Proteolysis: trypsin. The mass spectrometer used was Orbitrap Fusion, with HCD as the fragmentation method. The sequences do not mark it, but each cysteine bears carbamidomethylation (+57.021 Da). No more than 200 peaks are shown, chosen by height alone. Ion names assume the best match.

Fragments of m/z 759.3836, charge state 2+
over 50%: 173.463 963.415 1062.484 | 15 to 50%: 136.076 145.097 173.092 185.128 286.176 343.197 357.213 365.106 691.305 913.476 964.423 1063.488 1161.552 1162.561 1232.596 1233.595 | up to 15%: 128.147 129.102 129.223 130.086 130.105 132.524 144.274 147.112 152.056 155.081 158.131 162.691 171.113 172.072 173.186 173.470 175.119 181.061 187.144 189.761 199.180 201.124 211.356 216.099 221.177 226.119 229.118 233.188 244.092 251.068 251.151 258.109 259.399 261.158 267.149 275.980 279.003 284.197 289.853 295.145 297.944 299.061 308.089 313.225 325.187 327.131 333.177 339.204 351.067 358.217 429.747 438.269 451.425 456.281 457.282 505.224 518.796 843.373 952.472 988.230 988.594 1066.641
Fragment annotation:
y(1) +K: 147.112
y(3) +EG: 333.177
y(5) +GD: 505.224
y(6) +W: 691.305
y(9) +GSQ: 963.415
y(10) +V: 1062.484
y(11) +V: 1161.552
y(12) +A: 1232.596
b(2) +TA: 173.092
b(3) +I: 286.176
b(4) +A: 357.213
b(5) +V: 456.281
y(1)-H2O: 129.102
y(1)-NH3: 130.086
b(2)-H2O: 155.081
b(4)-H2O: 339.204
b(5)-H2O: 438.269
a(2): 145.097
int(AV): 171.113
int(AI): 185.128
int(SQ): 216.099
int(IAV): 284.197
int(VVGS): 343.197
b(4) 13C: 358.217
y(9) 13C: 964.423
y(10) 13C: 1063.488
y(11) 13C: 1162.561
y(12) 13C: 1233.595
Possible identities: {"TAIAVVGSQWGDEGK": "secure"}
Modifications: none | Elemental formula: C66H104N18O23 | Precursor mass error: +0.3 ppm | Matched intensity: 54% | Cleavages seen: 9 of 14 | Residues whose order the peaks leave open: T1-A2, G7-Q9, G11-D12, E13-G14